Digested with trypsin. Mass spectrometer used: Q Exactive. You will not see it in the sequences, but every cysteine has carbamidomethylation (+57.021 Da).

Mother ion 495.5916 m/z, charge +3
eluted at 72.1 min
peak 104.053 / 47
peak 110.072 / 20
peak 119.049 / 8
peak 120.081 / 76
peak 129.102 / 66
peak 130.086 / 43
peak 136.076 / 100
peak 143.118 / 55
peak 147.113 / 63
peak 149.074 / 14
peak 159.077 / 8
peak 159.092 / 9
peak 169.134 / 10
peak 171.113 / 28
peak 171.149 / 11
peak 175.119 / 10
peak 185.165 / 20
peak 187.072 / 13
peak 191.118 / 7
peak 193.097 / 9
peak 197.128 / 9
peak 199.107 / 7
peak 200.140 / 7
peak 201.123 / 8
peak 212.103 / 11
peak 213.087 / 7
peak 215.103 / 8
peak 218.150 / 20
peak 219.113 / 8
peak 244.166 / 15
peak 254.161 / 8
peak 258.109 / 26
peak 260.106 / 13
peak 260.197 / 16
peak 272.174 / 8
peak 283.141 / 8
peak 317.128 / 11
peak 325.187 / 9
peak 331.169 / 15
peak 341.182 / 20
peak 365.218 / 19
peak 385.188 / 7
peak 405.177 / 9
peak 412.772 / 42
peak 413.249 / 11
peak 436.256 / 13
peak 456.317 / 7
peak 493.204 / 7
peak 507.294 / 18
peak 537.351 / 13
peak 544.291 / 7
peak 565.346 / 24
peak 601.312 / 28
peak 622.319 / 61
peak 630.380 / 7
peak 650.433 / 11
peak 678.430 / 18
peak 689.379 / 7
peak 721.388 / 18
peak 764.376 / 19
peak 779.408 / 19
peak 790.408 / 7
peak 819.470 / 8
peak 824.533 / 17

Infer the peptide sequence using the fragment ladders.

The precursor is at m/z 495.5916, its charge is 3+, and its neutral mass is 1483.753 Da.

y-ion ladder, read starting at the C-terminus, from H2O plus a proton (19.018):
y1 147.113: +128.095 = K
y2 218.150: +71.037 = A
y3 365.218: +147.068 = F
y4 436.256: +71.038 = A
y5 507.294: +71.038 = A
y6 622.319: +115.025 = D
y7 721.388: +99.069 = V
Subtract the last y ion from the whole peptide (MH+): 763.37 = an open gap

From the N-terminus, the b series, with one proton (1.007) as its origin:
b? 413.249: +412.242 = an open gap
b? 544.291: +131.042 = M
b? 601.312: +57.021 = G
b? 764.376: +163.064 = Y

Partial sequence: [412.242 Da]MGYVDAAFAK.

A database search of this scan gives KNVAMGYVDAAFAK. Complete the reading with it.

412.242 = KNVA (calculated 412.243)
Total: 1483.749 Da calculated, 1483.753 Da from the precursor.

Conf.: almost certain
Fragment matches:
104.053  immonium M
120.081  immonium F
129.102  y1-H2O
130.086  y1-NH3
136.076  immonium Y
143.118  internal VA-CO
147.113  y1
159.077  internal DA-CO
171.113  internal VA
187.072  internal DA
191.118  internal AF-CO
200.140  y2-H2O
201.123  y2-NH3
215.103  internal VD
218.150  y2
219.113  internal AF
258.109  internal DAA
260.106  internal AMG
325.187  b3-NH3
365.218  y3
405.177  internal DAAF
413.249  b4
436.256  y4
507.294  y5
544.291  b5
601.312  b6
622.319  y6
721.388  y7
764.376  b7